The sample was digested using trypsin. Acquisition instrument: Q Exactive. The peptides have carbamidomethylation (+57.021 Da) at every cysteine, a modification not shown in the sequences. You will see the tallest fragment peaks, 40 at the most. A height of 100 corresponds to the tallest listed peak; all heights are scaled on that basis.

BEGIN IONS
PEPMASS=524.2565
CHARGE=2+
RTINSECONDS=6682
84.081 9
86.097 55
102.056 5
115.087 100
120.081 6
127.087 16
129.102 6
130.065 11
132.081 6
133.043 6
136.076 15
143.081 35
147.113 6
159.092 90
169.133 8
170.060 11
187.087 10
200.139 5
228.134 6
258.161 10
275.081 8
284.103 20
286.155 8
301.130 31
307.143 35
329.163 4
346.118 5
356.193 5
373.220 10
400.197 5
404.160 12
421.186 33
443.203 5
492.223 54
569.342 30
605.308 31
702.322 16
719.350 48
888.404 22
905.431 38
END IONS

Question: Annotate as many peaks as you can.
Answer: 147.113: y1 +K, 307.143: y2 +C, 421.186: y3 +N, 492.223: y4 +A, 605.308: y5 +L, 719.350: y6 +N, 905.431: y7 +W, 143.081: b1 +(carb)-V, 329.163: b2 +W, 443.203: b3 +N, 129.102: y1-H2O, 404.160: y3-NH3, 702.322: y6-NH3, 888.404: y7-NH3, 115.087: a1, 200.139: NL-CO internal, 228.134: NL internal, 275.081: NC internal, 301.130: WN internal, 346.118: ANC internal, 84.081: imm(K-NH3), 86.097: imm(L/I), 133.043: imm(C(cam)), 159.092: imm(W)

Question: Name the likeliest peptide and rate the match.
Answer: (carb)-VWNLANCK (85%)